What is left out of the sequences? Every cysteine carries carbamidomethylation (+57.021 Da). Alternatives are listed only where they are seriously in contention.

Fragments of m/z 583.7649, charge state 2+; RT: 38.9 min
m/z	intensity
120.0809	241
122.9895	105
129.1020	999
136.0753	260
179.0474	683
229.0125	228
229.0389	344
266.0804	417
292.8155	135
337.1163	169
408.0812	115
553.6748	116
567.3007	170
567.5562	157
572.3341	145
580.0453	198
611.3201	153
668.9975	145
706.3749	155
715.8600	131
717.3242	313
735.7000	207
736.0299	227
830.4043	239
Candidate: KAEMDAAIASC (confidence 90%)
Monoisotopic mass: 1165.5107 Da
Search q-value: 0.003
Source protein: Methylmalonate-semialdehyde/malonate-semialdehyde dehydrogenase [acylating], mitochondrial (ALDH6A1, Q02252)
Location: 76-86
Observed mass: 1165.515 Da
Marked peaks: 179.0474: y1, 266.0804: y2, 337.1163: y3, 717.3242: b7, 830.4043: b8

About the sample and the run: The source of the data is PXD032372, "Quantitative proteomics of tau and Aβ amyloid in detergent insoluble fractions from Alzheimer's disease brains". The sample was taken from Homo sapiens. Experimental condition: material: frontal cortex; clinical group: Alzheimer's disease. Proteolysis: Lys-N. Mass spectrometer: Orbitrap Eclipse. Fragmentation method: HCD.